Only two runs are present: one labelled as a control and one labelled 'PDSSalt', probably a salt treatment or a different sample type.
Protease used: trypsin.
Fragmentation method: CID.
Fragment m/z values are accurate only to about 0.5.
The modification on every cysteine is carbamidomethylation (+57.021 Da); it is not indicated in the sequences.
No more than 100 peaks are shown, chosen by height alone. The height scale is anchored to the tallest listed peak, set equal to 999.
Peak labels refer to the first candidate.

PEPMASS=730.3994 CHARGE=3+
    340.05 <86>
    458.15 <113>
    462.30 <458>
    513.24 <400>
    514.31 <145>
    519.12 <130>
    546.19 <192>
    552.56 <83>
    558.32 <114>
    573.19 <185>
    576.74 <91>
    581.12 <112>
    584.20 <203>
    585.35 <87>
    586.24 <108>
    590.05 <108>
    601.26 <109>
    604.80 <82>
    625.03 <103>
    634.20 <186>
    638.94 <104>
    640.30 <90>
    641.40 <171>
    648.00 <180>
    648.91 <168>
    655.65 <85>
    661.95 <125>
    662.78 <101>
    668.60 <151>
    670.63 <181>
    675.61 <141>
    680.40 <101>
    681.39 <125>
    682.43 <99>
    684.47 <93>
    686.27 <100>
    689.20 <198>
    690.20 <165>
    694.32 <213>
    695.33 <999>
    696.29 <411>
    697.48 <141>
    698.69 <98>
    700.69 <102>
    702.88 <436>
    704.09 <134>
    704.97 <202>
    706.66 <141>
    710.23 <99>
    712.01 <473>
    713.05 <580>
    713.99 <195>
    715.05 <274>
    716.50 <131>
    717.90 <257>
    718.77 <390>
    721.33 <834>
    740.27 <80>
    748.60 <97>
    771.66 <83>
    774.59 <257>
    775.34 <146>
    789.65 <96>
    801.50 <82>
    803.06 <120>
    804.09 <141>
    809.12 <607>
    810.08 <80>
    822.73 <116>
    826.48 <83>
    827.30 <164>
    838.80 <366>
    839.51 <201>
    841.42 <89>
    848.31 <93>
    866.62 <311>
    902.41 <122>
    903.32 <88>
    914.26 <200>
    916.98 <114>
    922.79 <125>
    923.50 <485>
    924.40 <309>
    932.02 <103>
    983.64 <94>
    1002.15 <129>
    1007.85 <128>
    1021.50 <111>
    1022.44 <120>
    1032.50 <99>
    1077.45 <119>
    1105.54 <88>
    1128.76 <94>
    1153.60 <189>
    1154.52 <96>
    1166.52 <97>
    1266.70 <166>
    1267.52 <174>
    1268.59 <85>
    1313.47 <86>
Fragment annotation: y5 (513.24) | y6 (584.20) | y8 (826.48) | y9 (923.50) | y9^2 (462.30) | y15^2 (809.12) | y16^2 (866.62) | y19^2 (1002.15) | b5 (458.15) | b6 (573.19) | b11 (1153.60) | b12 (1266.70) | b16^2 (838.80) | y5 iso1 (514.31) | y6 iso1 (585.35) | y9 iso1 (924.40) | b11 iso1 (1154.52)
Ranked matches:
* DASALDPELLQLPELAPGALR (confidence 99%)
Modified residues: none; Theoretical neutral mass: 2188.1739 Da; Share of listed intensity explained: 24%; Bond coverage: 8 of 20; Observed mass: 2188.176 Da; Residues the ladder does not order: D1-A2, S3-L5, P7-Q11, E14-L15, P17-R21